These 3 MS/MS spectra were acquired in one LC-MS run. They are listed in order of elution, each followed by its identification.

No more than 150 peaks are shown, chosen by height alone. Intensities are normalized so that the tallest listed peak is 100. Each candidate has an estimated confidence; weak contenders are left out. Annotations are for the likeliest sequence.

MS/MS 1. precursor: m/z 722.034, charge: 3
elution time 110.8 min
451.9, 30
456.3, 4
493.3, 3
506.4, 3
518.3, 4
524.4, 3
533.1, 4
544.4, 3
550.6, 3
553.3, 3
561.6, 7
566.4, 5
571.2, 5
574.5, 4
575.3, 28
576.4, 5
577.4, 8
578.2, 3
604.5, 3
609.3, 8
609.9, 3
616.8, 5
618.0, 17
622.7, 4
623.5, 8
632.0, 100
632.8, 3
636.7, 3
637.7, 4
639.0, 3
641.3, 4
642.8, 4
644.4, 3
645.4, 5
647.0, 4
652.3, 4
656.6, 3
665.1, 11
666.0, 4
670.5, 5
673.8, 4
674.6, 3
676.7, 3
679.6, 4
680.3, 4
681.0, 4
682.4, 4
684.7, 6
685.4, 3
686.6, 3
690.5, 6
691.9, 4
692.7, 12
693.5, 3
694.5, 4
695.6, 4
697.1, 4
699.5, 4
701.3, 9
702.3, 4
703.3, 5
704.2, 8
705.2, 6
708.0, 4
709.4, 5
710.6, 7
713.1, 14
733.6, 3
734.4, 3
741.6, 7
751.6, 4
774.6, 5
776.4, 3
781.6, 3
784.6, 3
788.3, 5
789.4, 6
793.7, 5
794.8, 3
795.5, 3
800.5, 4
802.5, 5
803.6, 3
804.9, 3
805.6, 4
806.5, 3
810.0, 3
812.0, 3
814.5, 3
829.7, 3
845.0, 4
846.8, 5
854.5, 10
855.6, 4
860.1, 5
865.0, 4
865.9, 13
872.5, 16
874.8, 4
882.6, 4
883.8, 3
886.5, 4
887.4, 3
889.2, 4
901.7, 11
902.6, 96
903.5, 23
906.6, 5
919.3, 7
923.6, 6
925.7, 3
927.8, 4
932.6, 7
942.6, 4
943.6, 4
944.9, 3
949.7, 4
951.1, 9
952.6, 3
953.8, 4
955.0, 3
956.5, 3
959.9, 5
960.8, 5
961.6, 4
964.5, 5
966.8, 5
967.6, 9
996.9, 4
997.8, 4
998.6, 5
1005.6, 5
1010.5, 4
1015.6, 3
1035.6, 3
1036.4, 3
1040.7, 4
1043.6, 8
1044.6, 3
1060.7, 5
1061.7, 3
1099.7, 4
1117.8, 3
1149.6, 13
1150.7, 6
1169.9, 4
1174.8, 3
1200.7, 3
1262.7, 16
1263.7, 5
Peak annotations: b11^2 = 632.0; y8 = 902.6; y8^2 = 451.9; b10^2 = 575.3; y8 M+1 = 903.5; b8 = 872.5; b11 = 1262.7; b10 = 1149.6; b8-H2O = 854.5; b10 M+1 = 1150.7; b11 M+1 = 1263.7; b7 = 709.4; y7 = 805.6; b9 = 1035.6
Candidates, best first:
#1 R[Label:13C(6)15N(4)]GLDEAGYYNIPIMSYGVK[Label:13C(6)15N(2)], 99%
Backbone bonds with an ion: 6 of 18
Observed mass: 2163.080 Da
Order taken from the database: R1-G7, I13-K19

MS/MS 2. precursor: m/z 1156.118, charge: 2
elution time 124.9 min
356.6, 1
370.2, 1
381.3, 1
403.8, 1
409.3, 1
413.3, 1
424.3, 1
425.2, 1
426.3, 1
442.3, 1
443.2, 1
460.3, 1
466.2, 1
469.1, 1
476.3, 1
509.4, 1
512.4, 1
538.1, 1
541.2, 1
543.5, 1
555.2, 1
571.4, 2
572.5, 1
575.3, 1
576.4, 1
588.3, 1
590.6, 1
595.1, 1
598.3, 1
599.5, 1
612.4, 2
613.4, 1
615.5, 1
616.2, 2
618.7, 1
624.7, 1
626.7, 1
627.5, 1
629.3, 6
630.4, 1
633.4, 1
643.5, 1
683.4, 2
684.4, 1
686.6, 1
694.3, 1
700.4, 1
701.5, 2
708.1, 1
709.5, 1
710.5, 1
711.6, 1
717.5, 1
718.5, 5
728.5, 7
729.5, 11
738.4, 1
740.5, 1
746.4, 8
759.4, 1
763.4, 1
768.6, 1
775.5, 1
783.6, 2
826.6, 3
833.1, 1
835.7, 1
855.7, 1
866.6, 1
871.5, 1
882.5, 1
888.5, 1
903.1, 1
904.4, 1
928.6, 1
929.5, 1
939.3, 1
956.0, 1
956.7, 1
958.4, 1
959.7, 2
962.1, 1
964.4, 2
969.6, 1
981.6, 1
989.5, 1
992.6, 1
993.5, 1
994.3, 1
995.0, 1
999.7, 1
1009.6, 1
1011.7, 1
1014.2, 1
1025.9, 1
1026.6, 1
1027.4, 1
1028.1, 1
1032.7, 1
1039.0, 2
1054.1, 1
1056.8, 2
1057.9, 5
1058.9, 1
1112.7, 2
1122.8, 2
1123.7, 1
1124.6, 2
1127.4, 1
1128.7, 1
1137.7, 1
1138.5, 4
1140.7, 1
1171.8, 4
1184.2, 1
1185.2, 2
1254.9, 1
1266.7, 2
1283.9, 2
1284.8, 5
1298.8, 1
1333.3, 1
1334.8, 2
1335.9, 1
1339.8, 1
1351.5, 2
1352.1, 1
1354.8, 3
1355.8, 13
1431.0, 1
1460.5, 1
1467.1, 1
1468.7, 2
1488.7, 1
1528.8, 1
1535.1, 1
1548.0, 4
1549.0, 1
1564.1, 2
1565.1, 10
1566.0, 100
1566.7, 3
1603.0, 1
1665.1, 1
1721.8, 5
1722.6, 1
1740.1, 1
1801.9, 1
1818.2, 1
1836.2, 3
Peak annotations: y14 = 1566.0; y12 or b14 = 1355.8; b8-NH3 = 729.5; b8 = 746.4; b8-H2O = 728.5; b7-H2O = 629.3; y11 = 1284.8; a8 = 718.5; y14-H2O = 1548.0; y10 = 1171.8; y17 = 1836.2; b9-NH3 = 826.6; y14-H2O M+1 = 1549.0
Candidates, best first:
#1 SFAGINGVPIALNTTDTEEIIK[Label:13C(6)15N(2)], 99%
Backbone bonds with an ion: 4 of 21
Observed mass: 2310.221 Da
Order taken from the database: S1-I5, N6-V8, P9-A11, N13-K22

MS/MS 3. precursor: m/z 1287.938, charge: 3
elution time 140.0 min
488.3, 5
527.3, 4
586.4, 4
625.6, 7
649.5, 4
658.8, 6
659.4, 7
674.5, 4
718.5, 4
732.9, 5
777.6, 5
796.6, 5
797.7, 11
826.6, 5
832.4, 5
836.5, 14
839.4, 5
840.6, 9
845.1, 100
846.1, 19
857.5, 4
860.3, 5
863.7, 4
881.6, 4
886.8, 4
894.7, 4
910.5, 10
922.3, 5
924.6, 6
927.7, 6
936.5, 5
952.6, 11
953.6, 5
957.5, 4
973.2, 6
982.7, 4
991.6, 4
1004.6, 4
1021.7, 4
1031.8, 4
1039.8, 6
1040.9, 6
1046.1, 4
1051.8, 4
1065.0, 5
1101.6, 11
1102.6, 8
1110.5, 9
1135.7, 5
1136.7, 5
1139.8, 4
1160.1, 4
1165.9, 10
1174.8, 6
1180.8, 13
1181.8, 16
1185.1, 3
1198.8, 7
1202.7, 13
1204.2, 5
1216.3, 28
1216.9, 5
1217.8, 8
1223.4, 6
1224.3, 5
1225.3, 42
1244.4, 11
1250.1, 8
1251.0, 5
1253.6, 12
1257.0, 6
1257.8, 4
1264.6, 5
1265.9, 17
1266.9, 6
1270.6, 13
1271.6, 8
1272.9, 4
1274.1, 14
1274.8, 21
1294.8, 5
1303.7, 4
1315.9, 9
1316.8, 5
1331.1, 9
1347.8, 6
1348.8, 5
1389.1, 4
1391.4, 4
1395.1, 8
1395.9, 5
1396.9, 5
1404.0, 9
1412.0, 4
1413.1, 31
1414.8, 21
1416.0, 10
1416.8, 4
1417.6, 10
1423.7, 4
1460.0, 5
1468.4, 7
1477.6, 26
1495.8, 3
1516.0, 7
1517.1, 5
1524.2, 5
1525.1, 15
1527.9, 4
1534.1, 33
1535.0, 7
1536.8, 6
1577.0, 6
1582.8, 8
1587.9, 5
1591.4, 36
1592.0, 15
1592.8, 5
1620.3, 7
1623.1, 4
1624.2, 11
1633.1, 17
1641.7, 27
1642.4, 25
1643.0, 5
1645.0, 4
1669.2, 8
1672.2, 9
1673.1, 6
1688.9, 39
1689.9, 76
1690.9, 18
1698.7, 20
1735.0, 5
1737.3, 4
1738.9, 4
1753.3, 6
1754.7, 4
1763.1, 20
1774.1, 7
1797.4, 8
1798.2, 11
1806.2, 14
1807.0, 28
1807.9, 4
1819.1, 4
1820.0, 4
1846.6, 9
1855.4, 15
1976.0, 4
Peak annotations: y13^2 = 845.1; y13 = 1688.9; y27^2 = 1641.7; y11-NH3 = 1477.6; b12 = 1414.8; y12 = 1592.0; y21^2 = 1274.1; y30^2 = 1806.2; b10 = 1202.7; b7 = 797.7; b8 = 910.5; y18^2 = 1110.5; y31^3 or b22-NH3^2 = 1250.1; y10 = 1347.8; y10 M+1 = 1348.8; y16 = 1976.0
Candidates, best first:
#1 DK[Label:13C(6)15N(2)]SELTDIEYIVTQENGTEPPFMNEYWNHFAK[Label:13C(6)15N(2)], 99%
Backbone bonds with an ion: 12 of 31
Observed mass: 3860.792 Da
Order taken from the database: D1-K2, S3-L5, T6-D7, E9-Y10, T13-Q14, E15-N16, G17-E19, P21-F22, M23-K32

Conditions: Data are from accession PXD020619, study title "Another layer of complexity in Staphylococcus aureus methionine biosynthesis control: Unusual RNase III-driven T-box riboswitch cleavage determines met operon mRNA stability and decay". This one is from Staphylococcus aureus subsp. aureus str. Newman. Digestion of the proteins employed trypsin. Fragmentation by CID. Fragment masses are of low resolution, good to about 0.5 m/z.